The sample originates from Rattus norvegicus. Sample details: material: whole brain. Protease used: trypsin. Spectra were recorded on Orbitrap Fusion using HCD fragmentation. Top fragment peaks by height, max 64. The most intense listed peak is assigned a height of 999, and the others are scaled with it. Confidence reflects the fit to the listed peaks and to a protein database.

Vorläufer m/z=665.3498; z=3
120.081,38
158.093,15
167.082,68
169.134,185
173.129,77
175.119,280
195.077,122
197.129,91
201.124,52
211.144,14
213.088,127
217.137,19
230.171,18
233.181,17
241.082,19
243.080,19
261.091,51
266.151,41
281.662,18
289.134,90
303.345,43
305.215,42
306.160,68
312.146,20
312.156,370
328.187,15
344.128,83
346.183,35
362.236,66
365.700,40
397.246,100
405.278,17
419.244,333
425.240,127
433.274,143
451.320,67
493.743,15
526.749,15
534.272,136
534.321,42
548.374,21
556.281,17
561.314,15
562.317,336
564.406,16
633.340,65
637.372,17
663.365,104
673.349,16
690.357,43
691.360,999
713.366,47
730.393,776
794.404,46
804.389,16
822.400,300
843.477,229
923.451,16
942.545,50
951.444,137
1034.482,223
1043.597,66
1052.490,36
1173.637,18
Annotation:
| m/z | ion |
|---|---|
| 175.119 | y1+ |
| 306.160 | y2+ |
| 419.244 | y3+ |
| 534.272 | y4+ |
| 633.340 | y5+ |
| 730.393 | y6+ |
| 365.700 | y6++ |
| 843.477 | y7+ |
| 942.545 | y8+ |
| 1043.597 | y9+ |
| 362.236 | b1+ |
| 433.274 | b2+ |
| 562.317 | b3+ |
| 691.360 | b4+ |
| 822.400 | b5+ |
| 951.444 | b6+ |
| 1052.490 | b7+ |
| 158.093 | y1-NH3+ |
| 289.134 | y2-NH3+ |
| 713.366 | y6-NH3+ |
| 673.349 | b4-H2O+ |
| 804.389 | b5-H2O+ |
| 1034.482 | b7-H2O+ |
| 405.278 | a2+ |
| 534.321 | a3+ |
| 663.365 | a4+ |
| 794.404 | a5+ |
| 923.451 | a6+ |
| 169.134 | int PV-CO |
| 173.129 | int TV-CO |
| 197.129 | int PV |
| 201.124 | int TV |
| 211.144 | int IP |
| 243.080 | int EM-H2O |
| 261.091 | int EM |
| 312.156 | int PVD |
| 328.187 | int VDI |
| 425.240 | int IPVD |
| 556.281 | int PVDIM |
| 305.215 | cleaved tag |
Matches:
#1 (tmtpro)-GAEEMETVIPVDIMR | 0.99
Modifications: a TMTpro tag on the N-terminus
From protein: Parkinson disease protein 7 homolog (Park7, O88767)
Position in protein: 13-27
Observed mass: 1993.028 Da